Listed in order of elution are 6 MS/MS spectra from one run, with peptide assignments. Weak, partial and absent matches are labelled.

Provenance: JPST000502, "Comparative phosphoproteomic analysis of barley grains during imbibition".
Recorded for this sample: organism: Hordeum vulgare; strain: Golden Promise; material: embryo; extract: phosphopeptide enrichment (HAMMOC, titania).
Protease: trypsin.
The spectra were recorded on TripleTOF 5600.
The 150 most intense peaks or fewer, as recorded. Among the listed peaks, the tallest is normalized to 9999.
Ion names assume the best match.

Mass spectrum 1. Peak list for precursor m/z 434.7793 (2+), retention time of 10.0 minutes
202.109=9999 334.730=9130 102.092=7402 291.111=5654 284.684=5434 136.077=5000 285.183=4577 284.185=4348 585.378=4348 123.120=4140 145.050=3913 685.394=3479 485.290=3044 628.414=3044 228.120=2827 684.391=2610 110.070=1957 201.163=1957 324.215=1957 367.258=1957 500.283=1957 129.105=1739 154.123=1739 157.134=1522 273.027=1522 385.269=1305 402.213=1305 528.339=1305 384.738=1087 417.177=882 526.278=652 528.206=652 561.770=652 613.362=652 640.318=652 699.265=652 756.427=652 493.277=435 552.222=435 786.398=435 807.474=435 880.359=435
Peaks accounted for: nothing assigned
Call: unidentified

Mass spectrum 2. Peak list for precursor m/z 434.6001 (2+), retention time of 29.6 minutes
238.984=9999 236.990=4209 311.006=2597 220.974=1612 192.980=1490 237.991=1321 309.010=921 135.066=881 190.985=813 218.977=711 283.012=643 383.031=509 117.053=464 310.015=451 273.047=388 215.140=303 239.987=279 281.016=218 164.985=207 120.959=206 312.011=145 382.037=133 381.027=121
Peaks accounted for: nothing assigned
Call: no confident match

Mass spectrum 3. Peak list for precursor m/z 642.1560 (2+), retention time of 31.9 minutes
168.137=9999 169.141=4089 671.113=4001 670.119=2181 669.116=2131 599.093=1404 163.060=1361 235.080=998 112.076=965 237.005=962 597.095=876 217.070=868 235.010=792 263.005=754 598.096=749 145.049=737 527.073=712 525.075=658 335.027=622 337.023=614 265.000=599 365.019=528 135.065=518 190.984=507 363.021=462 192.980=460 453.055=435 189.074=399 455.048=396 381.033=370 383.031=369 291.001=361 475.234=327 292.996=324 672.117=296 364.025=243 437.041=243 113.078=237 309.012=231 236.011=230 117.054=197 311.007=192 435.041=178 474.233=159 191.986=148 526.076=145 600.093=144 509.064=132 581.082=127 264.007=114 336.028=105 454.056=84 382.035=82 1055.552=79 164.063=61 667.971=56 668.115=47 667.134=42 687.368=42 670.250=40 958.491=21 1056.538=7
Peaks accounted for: nothing assigned
Call: not identified

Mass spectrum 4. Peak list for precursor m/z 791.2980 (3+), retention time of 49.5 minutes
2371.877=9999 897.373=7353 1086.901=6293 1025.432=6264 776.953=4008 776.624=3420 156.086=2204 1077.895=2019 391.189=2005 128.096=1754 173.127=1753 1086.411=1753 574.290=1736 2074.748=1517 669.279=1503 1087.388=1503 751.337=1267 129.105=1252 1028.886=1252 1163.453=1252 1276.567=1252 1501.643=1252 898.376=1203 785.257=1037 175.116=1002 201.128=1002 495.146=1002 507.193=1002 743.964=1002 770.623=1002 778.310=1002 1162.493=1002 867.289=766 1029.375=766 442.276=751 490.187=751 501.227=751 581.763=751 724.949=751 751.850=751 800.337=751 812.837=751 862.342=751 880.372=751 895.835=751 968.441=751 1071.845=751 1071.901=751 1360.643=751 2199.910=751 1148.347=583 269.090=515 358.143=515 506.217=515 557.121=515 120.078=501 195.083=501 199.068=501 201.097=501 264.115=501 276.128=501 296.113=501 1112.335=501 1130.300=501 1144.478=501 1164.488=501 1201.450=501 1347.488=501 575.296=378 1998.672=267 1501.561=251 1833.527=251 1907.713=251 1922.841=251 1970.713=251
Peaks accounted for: nothing assigned
Call: none found

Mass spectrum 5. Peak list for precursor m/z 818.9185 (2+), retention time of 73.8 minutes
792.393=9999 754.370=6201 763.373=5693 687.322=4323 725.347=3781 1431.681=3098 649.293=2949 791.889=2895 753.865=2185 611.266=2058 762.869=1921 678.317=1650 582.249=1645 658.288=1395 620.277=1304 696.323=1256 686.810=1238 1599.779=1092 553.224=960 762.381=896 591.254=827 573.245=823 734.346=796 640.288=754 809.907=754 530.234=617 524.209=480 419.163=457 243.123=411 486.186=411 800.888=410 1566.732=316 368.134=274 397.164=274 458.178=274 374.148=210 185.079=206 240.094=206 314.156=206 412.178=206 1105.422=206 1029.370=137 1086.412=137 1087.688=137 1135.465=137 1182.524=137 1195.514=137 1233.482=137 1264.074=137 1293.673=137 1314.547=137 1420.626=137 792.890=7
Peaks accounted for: nothing assigned
Call: not identified

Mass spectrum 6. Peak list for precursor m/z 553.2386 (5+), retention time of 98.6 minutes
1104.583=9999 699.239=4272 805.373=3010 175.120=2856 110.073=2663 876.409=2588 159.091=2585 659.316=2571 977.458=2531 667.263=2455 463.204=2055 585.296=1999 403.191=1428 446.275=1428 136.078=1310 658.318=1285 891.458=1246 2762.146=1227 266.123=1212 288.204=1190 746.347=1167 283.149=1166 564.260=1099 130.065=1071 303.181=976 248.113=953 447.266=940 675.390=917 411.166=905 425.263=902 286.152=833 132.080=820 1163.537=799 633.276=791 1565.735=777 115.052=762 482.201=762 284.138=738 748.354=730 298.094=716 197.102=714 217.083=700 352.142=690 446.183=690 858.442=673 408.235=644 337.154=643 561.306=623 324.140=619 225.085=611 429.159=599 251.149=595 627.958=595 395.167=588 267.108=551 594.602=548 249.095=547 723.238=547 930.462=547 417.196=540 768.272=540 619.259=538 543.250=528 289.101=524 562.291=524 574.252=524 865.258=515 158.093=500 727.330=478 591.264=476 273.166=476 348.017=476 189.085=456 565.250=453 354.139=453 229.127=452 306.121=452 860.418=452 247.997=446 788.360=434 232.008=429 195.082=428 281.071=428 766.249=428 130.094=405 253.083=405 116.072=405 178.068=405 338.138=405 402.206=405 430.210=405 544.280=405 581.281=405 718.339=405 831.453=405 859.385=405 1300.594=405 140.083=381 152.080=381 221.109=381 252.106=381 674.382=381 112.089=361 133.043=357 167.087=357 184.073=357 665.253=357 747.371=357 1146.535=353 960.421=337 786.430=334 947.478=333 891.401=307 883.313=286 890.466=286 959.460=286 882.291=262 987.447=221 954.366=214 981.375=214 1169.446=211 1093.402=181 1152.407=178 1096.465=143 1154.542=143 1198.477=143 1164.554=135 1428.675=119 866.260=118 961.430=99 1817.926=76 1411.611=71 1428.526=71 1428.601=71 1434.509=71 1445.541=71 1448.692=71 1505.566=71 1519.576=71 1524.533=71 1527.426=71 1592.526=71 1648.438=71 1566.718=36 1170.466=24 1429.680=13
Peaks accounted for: 158.093 is y1-17 | 159.091 is immonium W | 175.120 is y1 | 286.152 is y2-17 | 403.191 is y7^2 | 748.354 is y6 | 805.373 is y7 | 859.385 is y8-17 | 876.409 is y8 | 987.447 is y9-17 | 2762.146 is precursor
Call: S(+79.97)T(+79.97)DAVDPQPRLMWTQAGETSQQR (speculative) / S(+79.97)TDAVDPQPRLMWT(+79.97)QAGETSQQR (speculative) / ST(+79.97)DAVDPQPRLMWT(+79.97)QAGETSQQR (speculative)
The site of the modification is ambiguous.